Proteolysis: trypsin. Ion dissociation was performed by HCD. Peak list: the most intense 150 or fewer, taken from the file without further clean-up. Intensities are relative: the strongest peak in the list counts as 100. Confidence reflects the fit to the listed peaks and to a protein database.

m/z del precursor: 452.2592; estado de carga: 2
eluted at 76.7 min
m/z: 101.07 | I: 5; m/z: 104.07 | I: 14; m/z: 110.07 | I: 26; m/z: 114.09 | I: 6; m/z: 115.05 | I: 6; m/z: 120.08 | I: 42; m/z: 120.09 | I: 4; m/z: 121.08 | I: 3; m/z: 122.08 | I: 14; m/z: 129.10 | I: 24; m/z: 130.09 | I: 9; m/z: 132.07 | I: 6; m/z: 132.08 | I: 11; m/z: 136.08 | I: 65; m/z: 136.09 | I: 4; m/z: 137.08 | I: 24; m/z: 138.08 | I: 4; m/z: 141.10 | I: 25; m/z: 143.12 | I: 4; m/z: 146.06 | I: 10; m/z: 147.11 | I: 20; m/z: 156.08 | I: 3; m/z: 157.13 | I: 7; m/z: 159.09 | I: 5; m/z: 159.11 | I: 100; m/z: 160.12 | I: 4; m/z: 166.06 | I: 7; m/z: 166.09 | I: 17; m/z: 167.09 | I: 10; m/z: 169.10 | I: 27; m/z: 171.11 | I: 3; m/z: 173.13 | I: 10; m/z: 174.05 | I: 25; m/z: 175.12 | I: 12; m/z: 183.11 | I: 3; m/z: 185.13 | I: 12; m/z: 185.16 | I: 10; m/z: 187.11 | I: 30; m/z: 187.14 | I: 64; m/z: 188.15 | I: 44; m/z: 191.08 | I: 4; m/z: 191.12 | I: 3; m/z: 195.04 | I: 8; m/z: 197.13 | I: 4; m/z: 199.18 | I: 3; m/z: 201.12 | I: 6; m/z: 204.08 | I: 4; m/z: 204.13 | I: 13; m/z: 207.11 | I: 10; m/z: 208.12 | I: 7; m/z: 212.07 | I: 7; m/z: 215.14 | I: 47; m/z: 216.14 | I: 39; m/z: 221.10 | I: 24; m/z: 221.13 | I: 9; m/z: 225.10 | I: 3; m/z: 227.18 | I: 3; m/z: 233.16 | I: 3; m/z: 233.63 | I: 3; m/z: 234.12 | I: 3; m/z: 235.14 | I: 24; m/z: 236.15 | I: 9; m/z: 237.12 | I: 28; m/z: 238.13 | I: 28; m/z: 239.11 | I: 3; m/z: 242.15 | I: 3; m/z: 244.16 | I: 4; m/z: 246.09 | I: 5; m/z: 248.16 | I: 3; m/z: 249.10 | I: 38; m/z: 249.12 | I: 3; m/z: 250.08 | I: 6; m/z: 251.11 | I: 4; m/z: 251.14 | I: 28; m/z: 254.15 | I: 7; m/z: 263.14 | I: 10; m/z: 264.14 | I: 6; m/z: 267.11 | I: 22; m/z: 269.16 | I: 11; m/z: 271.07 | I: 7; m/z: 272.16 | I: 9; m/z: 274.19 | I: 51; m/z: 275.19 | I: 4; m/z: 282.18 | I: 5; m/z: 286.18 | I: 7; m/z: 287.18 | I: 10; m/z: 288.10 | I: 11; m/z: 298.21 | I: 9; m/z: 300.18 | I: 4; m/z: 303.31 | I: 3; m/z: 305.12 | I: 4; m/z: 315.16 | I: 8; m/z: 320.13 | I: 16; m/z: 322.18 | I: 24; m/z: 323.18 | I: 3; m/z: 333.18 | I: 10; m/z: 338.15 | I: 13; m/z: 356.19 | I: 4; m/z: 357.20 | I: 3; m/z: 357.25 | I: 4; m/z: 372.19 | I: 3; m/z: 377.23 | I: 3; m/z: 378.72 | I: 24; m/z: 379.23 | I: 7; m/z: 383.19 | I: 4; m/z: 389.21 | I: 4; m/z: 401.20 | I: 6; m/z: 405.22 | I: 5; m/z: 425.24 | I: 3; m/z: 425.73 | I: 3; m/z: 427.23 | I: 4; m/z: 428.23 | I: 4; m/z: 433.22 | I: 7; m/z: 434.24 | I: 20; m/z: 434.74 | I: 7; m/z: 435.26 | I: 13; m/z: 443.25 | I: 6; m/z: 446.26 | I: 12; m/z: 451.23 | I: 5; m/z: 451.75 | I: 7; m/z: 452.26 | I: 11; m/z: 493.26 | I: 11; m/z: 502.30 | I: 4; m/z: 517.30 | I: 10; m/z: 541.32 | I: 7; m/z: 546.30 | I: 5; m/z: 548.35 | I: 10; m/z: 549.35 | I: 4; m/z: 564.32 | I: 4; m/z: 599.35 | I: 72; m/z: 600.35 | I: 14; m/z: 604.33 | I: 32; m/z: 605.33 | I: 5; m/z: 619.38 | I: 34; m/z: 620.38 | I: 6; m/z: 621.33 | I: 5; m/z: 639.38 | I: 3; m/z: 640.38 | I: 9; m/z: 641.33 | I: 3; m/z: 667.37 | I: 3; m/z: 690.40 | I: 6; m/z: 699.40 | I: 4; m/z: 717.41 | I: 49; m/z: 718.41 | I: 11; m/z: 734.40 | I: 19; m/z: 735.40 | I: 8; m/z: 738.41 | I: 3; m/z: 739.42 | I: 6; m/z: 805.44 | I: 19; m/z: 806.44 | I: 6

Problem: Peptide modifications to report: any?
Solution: No modifications to list.

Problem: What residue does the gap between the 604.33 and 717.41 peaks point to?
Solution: The separation is 113.08, consistent with leucine or isoleucine (L/I) at residue mass 113.08.

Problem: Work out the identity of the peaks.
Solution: [(129.10, "y1-H2O"), (130.09, "y1-NH3"), (147.11, "y1"), (159.11, "a2"), (160.12, "a2 isotope"), (169.10, "b2-H2O"), (187.11, "b2"), (204.13, "y2"), (254.15, "int. LSA-H2O"), (272.16, "int. LSA"), (282.18, "b3-H2O"), (315.16, "y3-H2O"), (333.18, "y3"), (401.20, "int. SALE"), (446.26, "y4"), (452.26, "p++"), (517.30, "y5"), (604.33, "y6"), (717.41, "y7"), (718.41, "y7 isotope")]

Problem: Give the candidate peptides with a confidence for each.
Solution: SVLSALEGK (confidence 99%)

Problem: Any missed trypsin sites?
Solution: None.

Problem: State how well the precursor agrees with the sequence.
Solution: Expected m/z 452.2609; deviation -3.8 ppm.

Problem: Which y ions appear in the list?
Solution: y1, y2, y3, y4, y5, y6 and y7.

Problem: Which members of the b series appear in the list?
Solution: b2.